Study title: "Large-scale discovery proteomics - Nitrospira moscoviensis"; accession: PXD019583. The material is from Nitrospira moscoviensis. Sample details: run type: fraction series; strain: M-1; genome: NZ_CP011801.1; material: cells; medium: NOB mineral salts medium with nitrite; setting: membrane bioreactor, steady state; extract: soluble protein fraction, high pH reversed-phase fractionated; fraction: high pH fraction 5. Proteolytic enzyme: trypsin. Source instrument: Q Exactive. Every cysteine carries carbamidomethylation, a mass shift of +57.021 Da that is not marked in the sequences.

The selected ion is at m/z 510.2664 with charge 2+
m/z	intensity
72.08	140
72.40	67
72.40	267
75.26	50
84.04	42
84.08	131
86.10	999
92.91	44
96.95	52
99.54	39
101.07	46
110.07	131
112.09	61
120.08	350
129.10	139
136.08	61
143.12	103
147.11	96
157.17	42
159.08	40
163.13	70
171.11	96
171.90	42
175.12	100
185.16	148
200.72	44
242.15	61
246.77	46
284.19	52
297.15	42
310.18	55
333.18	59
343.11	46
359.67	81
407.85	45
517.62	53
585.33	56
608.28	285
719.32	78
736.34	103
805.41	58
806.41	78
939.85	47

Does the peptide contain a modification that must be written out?
Modifications to report: none.

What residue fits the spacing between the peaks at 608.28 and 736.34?
The residue matching the gap of 128.06 is glutamine (Q), residue mass 128.06.

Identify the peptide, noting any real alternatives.
GLLQGSMTGR
Est. probability: 99%
Runners-up: -

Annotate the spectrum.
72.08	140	unassigned
72.40	67	unassigned
72.40	267	unassigned
75.26	50	unassigned
84.04	42	imm. Q-NH3
84.08	131	unassigned
86.10	999	imm. L/I
92.91	44	unassigned
96.95	52	unassigned
99.54	39	unassigned
101.07	46	imm. Q
110.07	131	unassigned
112.09	61	imm. R-NH3
120.08	350	unassigned
129.10	139	unassigned
136.08	61	unassigned
143.12	103	a2
147.11	96	unassigned
157.17	42	unassigned
159.08	40	internal TG
163.13	70	unassigned
171.11	96	b2
171.90	42	unassigned
175.12	100	y1
185.16	148	unassigned
200.72	44	unassigned
242.15	61	internal LQ
246.77	46	unassigned
284.19	52	b3
297.15	42	unassigned
310.18	55	unassigned
333.18	59	y3
343.11	46	unassigned
359.67	81	y7-H2O++
407.85	45	unassigned
517.62	53	unassigned
585.33	56	unassigned
608.28	285	y6
719.32	78	unassigned
736.34	103	y7
805.41	58	unassigned
806.41	78	unassigned
939.85	47	unassigned

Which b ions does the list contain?
b2 and b3.

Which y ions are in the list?
y1, y3, y6 and y7.